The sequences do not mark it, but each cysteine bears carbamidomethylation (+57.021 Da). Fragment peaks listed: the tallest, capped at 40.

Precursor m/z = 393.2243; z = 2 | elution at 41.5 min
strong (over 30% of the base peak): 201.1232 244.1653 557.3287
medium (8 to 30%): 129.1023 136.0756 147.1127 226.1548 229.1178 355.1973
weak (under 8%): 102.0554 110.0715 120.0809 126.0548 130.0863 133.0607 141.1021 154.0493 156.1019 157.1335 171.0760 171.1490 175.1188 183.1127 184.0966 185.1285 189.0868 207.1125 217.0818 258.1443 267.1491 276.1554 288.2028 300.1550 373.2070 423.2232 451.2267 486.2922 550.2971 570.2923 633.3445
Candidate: DIALEPK
Match confidence: 99%
Modifications: none
Elemental formula: C35H60N8O12
Theoretical neutral mass: 784.4331 Da
Bond coverage: 5 of 6
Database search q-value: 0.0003
Protein: TATA element modulatory factor (TMF1, P82094)
Residues: 224-230
Organism: Homo sapiens
Observed mass: 784.434 Da
Peak annotations:
imm E	102.0554
y1-H2O	129.1023
y1-NH3	130.0863
y1	147.1127
int. IA-CO	157.1335
int. IA	185.1285
a2	201.1232
y2-H2O	226.1548
b2	229.1178
y2	244.1653
b3	300.1550
y3-H2O	355.1973
y3	373.2070
y4	486.2922
y5	557.3287

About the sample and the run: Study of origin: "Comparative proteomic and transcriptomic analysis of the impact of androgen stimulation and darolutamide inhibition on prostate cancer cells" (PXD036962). Biological source: Homo sapiens. Recorded for this sample: strain: VCaP; material: prostate cancer cell line. The digestion used trypsin. Mass spectrometer Q Exactive Plus, fragmentation HCD.